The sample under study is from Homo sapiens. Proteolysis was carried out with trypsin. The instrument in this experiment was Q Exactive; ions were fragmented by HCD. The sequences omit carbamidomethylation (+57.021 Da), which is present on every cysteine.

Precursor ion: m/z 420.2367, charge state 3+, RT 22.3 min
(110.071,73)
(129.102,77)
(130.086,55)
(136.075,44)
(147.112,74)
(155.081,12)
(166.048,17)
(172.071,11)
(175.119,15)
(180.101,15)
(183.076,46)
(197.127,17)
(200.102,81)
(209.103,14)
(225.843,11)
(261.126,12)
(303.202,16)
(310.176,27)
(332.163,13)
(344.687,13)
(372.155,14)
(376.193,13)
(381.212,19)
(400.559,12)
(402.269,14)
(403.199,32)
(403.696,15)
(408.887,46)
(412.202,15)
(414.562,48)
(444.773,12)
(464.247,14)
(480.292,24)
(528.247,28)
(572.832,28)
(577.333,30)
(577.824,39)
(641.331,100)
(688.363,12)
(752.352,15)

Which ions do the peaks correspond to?
  147.112 y1+
  303.202 y3+
  402.269 y4+
  444.773 y8++
  480.292 y9++
  572.832 y11++
  172.071 b2+
  129.102 y1-H2O+
  130.086 y1-NH3+
  414.562 precursor-NH3+++
  110.071 Imm-H

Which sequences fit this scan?
NGQAHIHVVGVK
Conf.: 99%
Alternatives: none in contention

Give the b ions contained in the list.
b2.

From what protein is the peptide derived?
AT-rich interactive domain-containing protein 2 (ARID2, Q68CP9), residues 589 to 600.

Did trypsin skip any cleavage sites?
No missed sites.

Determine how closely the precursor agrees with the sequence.
The deviation from the calculated m/z of 420.2387 is -4.7 ppm.